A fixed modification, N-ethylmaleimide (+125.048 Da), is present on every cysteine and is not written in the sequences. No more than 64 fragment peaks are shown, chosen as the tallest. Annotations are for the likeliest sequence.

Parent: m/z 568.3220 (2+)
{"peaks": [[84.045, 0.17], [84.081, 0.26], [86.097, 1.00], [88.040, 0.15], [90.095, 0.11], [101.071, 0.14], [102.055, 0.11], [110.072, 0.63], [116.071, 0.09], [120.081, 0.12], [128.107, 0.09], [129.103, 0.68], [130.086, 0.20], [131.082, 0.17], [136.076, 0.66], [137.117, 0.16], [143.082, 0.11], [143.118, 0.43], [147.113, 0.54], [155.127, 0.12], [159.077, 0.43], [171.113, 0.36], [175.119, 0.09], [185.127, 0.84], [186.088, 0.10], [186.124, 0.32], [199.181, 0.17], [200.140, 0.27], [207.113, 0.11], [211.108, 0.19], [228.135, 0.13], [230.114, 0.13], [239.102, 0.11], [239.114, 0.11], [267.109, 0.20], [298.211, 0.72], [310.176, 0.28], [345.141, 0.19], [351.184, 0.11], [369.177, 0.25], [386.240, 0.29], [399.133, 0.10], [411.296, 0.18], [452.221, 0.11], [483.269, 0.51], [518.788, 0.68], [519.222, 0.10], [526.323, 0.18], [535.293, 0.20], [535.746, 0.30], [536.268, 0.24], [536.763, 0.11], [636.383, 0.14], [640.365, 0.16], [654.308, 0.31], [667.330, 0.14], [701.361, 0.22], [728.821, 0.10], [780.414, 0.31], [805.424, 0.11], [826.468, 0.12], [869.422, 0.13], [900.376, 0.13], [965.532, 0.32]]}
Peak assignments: 147.113 = y1 +K, 310.176 = y2 +Y, 667.330 = y5 +DEI, 780.414 = y6 +L, 965.532 = y8 +GK, 483.269 = y8(2+), 518.788 = y9(2+) +A, 171.113 = b2 +VA, 228.135 = b3 +G, 826.468 = b8, 129.103 = y1-H2O, 130.086 = y1-NH3, 143.118 = a2, 200.140 = a3, 84.045 = immonium E-H2O, 84.081 = immonium K-NH3, 86.097 = immonium L/I, 88.040 = immonium D, 102.055 = immonium E, 136.076 = immonium Y
Assignment: VAGKLDEIYK (confident)
PTMs: none | Chemical formula: C52H86N12O16 | Backbone bonds with an ion: 7 of 9 | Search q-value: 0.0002 | Observed mass: 1134.629 Da | Residues whose order the peaks leave open: D6-I8

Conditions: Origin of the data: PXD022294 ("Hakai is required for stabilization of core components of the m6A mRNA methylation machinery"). organism=Drosophila melanogaster. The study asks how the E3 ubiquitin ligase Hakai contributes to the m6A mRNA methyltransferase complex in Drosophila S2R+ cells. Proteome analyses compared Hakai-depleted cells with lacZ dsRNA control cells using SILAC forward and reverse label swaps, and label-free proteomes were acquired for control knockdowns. S2R+ cells depleted by dsRNA over 6 days, MG132 for 6 h before RIPA lysis; SILAC heavy/light lysates mixed 1:1, in-gel trypsin digestion, C18 StageTips; LC-MS/MS on Q Exactive Plus, MaxQuant quantification. The sample was digested using trypsin. The instrument in this experiment was Q Exactive Plus; ions were fragmented by HCD.